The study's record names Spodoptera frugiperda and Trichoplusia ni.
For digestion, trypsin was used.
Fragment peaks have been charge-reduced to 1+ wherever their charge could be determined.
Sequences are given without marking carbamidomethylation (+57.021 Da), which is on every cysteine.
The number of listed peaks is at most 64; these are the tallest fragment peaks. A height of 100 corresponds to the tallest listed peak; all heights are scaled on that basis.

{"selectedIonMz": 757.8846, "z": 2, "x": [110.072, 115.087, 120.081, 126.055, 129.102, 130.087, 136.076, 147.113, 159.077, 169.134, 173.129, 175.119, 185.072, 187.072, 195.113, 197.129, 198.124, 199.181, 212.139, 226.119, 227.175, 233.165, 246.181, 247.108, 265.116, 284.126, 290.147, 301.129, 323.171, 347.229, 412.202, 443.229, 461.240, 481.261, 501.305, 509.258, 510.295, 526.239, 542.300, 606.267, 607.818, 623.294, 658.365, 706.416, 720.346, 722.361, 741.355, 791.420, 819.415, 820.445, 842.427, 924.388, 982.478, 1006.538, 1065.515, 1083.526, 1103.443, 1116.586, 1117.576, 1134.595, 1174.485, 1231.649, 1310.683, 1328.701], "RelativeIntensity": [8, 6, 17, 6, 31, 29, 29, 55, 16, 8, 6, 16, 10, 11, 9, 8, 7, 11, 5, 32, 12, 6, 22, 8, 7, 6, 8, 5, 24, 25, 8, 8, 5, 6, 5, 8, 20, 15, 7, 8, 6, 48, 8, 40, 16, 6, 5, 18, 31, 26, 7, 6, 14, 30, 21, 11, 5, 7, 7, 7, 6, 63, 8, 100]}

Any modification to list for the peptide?
Modifications to report: none.

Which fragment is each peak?
ion	m/z
y_11	1328.701
y_10	1231.649
y_1	147.113
PPQWN internal	623.294
y_6	706.416
PQ internal	226.119
y_1-H2O	129.102
y_8	1006.538
Y immonium	136.076
y_1-NH3	130.087
y_3	347.229
PPQ internal	323.171
y_2	246.181
y_4	510.295
a_2	159.077
PPQWNP internal	720.346
PQWN internal	526.239
b_2	187.072
PP internal	195.113
YT-H2O internal	247.108
PV internal	197.129
PV-CO internal	169.134
y_11-H2O	1310.683
PQW internal	412.202
y_9	1134.595
y_9-NH3	1117.576
y_9-H2O	1116.586
YT internal	265.116
PQ-CO internal	198.124
PQWNPV internal	722.361
b_3	284.126
y_10-NH3²⁺	607.818
PVYT internal	461.240
WN internal	301.129

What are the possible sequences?
DAPPQWNPVYTVK (firm, 99%)

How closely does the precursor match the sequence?
The calculated m/z is 757.8855, so the error is -1.2 ppm.

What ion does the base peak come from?
That peak, m/z 1328.701, is y_11: the last 11 residues (PPQWNPVYTVK), charge 1+.

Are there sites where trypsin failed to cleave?
None were missed.

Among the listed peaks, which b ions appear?
b2 and b3.